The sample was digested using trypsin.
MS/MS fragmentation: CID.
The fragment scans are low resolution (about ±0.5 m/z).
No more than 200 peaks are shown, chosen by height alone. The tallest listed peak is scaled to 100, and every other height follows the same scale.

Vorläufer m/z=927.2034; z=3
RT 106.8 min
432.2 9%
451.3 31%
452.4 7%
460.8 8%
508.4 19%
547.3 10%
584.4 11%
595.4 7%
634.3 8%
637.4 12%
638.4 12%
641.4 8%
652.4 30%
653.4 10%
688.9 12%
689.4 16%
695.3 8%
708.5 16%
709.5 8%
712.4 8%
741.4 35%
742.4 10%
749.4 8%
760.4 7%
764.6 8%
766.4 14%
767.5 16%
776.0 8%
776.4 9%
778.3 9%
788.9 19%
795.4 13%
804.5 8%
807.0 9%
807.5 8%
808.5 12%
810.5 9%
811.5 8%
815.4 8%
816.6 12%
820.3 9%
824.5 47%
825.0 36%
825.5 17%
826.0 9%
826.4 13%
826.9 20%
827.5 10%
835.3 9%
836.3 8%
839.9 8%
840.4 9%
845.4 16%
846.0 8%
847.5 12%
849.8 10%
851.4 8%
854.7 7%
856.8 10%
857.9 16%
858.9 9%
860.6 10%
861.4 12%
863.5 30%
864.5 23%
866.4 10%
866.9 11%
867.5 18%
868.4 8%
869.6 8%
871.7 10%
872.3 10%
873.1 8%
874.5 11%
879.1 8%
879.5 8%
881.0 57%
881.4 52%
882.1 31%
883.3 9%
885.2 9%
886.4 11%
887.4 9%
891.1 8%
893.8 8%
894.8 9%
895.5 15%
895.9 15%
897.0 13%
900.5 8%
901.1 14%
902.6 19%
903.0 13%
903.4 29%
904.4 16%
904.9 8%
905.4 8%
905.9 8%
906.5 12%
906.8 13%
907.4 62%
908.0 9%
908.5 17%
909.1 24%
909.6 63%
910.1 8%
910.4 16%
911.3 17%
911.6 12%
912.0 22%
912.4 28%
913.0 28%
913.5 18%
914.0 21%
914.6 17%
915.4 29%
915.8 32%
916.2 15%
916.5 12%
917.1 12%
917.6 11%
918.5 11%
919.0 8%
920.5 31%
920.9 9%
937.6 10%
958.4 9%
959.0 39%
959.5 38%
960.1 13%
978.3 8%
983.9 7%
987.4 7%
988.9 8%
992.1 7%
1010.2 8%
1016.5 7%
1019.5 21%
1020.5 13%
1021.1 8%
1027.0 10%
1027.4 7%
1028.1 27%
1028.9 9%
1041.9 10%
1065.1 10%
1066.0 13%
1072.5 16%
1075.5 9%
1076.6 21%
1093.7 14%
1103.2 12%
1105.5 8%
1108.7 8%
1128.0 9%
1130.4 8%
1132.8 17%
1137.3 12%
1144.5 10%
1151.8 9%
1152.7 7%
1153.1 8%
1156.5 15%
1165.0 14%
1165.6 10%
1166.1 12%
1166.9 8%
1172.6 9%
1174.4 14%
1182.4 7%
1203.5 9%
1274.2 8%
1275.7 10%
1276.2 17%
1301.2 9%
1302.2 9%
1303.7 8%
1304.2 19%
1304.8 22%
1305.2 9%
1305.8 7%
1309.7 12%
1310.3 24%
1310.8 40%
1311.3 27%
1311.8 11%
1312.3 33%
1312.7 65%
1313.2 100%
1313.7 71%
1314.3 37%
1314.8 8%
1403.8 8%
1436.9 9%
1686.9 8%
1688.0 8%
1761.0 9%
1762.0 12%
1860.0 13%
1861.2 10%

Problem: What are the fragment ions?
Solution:
| m/z | ion |
|---|---|
| 451.3 | y1 |
| 508.4 | y2 |
| 595.4 | y3 |
| 652.4 | y4 |
| 766.4 | y5 |
| 863.5 | y6 |
| 920.5 | y7 |
| 460.8 | y7^2+ |
| 1019.5 | y8 |
| 1132.8 | y9 |
| 1304.8 | y11 |
| 1403.8 | y12 |
| 795.4 | y14^2+ |
| 1686.9 | y15 |
| 1153.1 | y20^2+ |
| 937.6 | b6 |
| 1093.7 | b7 |
| 547.3 | b7^2+ |
| 688.9 | b10^2+ |
| 788.9 | b12^2+ |
| 1761.0 | b14 |
| 881.0 | b14^2+ |
| 959.0 | b16^2+ |
| 749.4 | y5-17 |
| 902.6 | y7-18 |
| 1076.6 | b7-17 |
| 909.6 | a6 |
| 824.5 | b5 or b13^2+ |
| 452.4 | y1 iso1 |
| 653.4 | y4 iso1 |
| 1020.5 | y8 iso1 |
| 1688.0 | y15 iso1 |

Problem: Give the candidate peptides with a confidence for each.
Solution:
#1 [+304.2071]-GLTFTLRPGEVTALVGPNGSGK[+304.2071] (very high)

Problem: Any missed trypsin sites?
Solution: Count: 0.

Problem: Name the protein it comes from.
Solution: Antigen peptide transporter 1 (TAP1, Q03518), residues 523 to 544; it is shared, with other genes numbering 1.

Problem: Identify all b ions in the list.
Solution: b6, b7, b10, b12, b14 and b16.

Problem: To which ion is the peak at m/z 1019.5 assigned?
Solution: m/z 1019.5: y8, the last 8 residues (VGPNGSGK), charge 1+.